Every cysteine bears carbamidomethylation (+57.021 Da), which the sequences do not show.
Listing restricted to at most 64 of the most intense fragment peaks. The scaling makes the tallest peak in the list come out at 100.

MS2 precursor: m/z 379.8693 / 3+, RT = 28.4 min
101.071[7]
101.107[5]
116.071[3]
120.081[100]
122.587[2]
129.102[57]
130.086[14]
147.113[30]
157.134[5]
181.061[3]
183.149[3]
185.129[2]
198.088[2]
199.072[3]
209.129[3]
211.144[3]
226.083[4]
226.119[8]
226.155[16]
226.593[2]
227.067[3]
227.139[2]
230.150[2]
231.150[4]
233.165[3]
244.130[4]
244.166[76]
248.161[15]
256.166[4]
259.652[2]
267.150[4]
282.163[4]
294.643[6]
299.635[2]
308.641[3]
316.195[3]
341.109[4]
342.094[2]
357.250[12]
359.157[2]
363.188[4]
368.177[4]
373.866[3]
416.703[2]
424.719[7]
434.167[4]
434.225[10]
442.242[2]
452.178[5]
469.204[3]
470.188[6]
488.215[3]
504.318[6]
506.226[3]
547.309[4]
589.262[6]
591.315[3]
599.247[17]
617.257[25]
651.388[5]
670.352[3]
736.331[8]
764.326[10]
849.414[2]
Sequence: QDDKFFLPK - 99%
Modified residues: none
Molecular formula: C54H80N12O15
Calculated monoisotopic mass: 1136.5866 Da
Error: -0.5 ppm
Explained intensity: 71%
Bonds covered: 5 of 8
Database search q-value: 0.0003
Source protein: Insulin-degrading enzyme (Ide, Q9JHR7)
Matched peaks:
  120.081 immonium F
  244.166 y2
  129.102 y1-H2O
  147.113 y1
  617.257 b5-NH3
  226.155 y2-H2O
  130.086 y1-NH3
  357.250 y3
  764.326 b6-NH3
  101.071 a1
  470.188 b4-NH3
  504.318 y4
  651.388 y5
  101.107 immonium K
  244.130 int. DK
  341.109 b3-H2O
  226.083 b2-H2O
  469.204 b4-H2O
  506.226 int. DDKF
  373.866 precursor-H2O^3
  183.149 int. LP-CO
  211.144 int. LP
  308.641 b5-H2O^2
  227.067 b2-NH3
  227.139 y2-NH3
  122.587 y2^2
  342.094 b3-NH3
  359.157 int. DDK

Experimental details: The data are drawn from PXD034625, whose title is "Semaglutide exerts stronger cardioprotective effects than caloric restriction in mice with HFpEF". Species sampled: Mus musculus. Sample conditions: material: blood plasma. Peptides were generated by digestion with trypsin. Frag. method: HCD.